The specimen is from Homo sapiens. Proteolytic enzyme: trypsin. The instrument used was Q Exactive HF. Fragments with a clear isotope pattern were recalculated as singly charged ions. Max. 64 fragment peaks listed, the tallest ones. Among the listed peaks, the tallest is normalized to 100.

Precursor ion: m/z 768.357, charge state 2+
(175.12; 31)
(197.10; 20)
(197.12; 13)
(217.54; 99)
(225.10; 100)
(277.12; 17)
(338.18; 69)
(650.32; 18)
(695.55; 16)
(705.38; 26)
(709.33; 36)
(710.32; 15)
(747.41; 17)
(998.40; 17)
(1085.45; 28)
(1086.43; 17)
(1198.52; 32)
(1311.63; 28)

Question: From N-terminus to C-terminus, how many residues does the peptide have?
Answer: Peptide length = 14 residues.

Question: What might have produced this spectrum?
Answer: SHLLSSSDAEGNYR (confident, 99%)

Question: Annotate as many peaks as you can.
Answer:
| m/z | ion |
|---|---|
| 225.10 | b2 |
| 338.18 | b3 |
| 709.33 | y6 |
| 1198.52 | b12 |
| 175.12 | y1 |
| 1085.45 | y10 |
| 1311.63 | y12 |
| 197.10 | a2 |
| 998.40 | y9 |

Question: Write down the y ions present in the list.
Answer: y1, y6, y9, y10 and y12.

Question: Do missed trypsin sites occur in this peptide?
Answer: No.

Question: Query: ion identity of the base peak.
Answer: The ion observed at m/z 225.10 is b2. It represents the first 2 residues (SH), charge 1+.

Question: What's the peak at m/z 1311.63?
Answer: The peak at m/z 1311.63 is y12: the last 12 residues (LLSSSDAEGNYR), charge 1+.